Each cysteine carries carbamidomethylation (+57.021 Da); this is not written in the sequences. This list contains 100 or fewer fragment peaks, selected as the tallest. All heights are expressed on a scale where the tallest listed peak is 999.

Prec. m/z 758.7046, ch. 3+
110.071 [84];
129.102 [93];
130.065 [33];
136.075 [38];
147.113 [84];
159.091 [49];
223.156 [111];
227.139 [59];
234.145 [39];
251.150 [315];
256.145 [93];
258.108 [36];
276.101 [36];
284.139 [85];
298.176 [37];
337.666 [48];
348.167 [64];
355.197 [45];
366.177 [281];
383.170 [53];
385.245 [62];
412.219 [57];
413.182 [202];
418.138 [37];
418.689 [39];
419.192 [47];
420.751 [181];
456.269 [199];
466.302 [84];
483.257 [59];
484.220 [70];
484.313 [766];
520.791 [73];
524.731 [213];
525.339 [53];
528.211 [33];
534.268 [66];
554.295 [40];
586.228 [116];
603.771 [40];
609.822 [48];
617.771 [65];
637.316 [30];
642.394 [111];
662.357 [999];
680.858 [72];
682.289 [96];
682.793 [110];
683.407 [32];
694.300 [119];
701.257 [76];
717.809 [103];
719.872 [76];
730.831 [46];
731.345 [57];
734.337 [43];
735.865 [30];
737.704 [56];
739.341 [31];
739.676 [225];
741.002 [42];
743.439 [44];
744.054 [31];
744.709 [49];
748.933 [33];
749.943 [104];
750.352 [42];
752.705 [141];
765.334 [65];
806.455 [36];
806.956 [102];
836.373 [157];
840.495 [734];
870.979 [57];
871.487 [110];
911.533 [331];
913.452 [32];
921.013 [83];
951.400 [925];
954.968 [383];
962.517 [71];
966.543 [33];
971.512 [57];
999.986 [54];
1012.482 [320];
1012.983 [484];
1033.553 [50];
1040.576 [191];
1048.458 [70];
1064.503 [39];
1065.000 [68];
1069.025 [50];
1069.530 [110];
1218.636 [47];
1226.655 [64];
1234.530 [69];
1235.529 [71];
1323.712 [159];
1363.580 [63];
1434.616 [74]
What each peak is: 110.07 imm H, 129.10 y1-H2O, 147.11 y1, 159.09 imm W, 223.16 a2, 251.15 b2, 256.15 PW-CO internal, 258.11 AAD internal, 284.14 PW internal, 348.17 b3-H2O, 366.18 b3, 383.17 b7++, 413.18 PWE internal, 418.14 CAAD internal, 418.69 b8++, 420.75 y7++, 456.27 y8++, 484.22 PWEA internal, 520.79 y9++, 524.73 b10++, 528.21 DPWE internal, 534.27 b5, 586.23 PACAAD internal, 617.77 b11++, 642.39 y5, 662.36 y11++, 682.29 b12++, 682.79 b12++ iso1, 694.30 b6, 717.81 b13++, 719.87 y12++, 743.44 y6, 752.71 precursor-H2O+++, 765.33 b7, 836.37 b8, 840.50 y7, 911.53 y8, 951.40 b9, 954.97 y17++, 999.99 b18++, 1012.48 y18++, 1012.98 y18++ iso1, 1040.58 y9, 1048.46 b10, 1064.50 b19++, 1065.00 b19++ iso1, 1069.03 y19++, 1069.53 y19++ iso1, 1226.66 y10, 1234.53 b11, 1235.53 b11 iso1, 1323.71 y11, 1363.58 b12, 1434.62 b13
Plausible peptides:
#1 HLDPACAADPWEAPTPRIEK 0.99
Formula: C100H152N28O31S; Share of listed intensity explained: 73%; Bonds covered: 16 of 19; Observed mass: 2273.092 Da

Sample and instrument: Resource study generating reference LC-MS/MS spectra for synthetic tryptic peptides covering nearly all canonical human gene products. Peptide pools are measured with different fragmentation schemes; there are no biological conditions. Which fragmentation method? HCD. Source: synthetic peptides.